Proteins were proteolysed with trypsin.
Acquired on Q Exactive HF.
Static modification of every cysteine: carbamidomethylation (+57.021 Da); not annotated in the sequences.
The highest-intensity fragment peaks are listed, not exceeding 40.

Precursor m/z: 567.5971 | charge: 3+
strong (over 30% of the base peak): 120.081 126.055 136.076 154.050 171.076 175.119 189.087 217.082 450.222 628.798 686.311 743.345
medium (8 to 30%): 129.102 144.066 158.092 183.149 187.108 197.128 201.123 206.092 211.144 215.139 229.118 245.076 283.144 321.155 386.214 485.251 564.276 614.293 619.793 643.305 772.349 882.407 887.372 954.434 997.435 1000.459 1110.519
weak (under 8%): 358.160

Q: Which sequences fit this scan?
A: SELDELDREEFYR, probability 99%

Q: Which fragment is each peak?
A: 175.119 -> y1, 485.251 -> y3, 614.293 -> y4, 450.222 -> y6^2+, 564.276 -> y8^2+, 628.798 -> y9^2+, 686.311 -> y10^2+, 217.082 -> b2, 158.092 -> y1-NH3, 321.155 -> y2-NH3, 882.407 -> y6-NH3, 997.435 -> y7-NH3, 1110.519 -> y8-NH3, 619.793 -> y9-H2O^2+, 189.087 -> a2, 201.123 -> int(LD-CO), 229.118 -> int(LD), 245.076 -> int(DE), 358.160 -> int(ELD), 120.081 -> F immonium, 136.076 -> Y immonium

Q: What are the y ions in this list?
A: y1, y3, y4, y6, y8, y9 and y10.

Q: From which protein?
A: V-type proton ATPase subunit D (VMA8, P32610), residues 190 to 202.